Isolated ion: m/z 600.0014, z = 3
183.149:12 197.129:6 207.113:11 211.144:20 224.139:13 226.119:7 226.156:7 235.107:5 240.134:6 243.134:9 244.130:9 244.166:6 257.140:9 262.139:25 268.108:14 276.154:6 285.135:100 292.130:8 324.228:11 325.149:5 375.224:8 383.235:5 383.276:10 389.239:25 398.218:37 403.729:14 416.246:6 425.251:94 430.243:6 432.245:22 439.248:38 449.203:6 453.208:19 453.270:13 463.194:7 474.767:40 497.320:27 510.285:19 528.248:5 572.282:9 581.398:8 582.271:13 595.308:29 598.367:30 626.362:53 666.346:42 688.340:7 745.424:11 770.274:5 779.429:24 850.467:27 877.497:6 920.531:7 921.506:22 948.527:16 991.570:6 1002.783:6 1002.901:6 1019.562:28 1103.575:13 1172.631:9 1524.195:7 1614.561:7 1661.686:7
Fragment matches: 207.113 is int(AY-CO), 226.119 is int(T(-18.01)AA), 235.107 is int(AY), 244.130 is y2-H2O, 262.139 is y2, 292.130 is int(AYG), 375.224 is y3, 383.276 is b3, 403.729 is b7++, 430.243 is b8-H2O++, 432.245 is y4, 439.248 is b8++, 449.203 is int(YGLD), 474.767 is b9++, 497.320 is b4, 510.285 is b10++, 595.308 is y5, 598.367 is a5, 626.362 is b5, 666.346 is y6, 779.429 is y7, 850.467 is y8, 877.497 is b8, 920.531 is a9, 921.506 is y9, 948.527 is b9, 991.570 is a10, 1019.562 is b10, 1172.631 is y12
Peptide call: RIINEPT(-18.01)AAALAYGLDK (probable)
Modifications: dehydration on T7 | Monoisotopic mass: 1796.9785 Da | Intensity explained: 51% | Precursor neutral mass: 1796.982 Da

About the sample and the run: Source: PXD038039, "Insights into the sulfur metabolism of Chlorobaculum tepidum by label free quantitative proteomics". Species of origin: Chlorobaculum tepidum TLS. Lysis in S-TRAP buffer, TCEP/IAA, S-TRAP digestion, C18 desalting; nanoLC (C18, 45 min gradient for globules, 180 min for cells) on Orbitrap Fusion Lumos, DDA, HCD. Sample conditions: material: whole cell lysate; time: 40 hours post incubation. Peptides were generated by digestion with trypsin. Fragmentation method: HCD.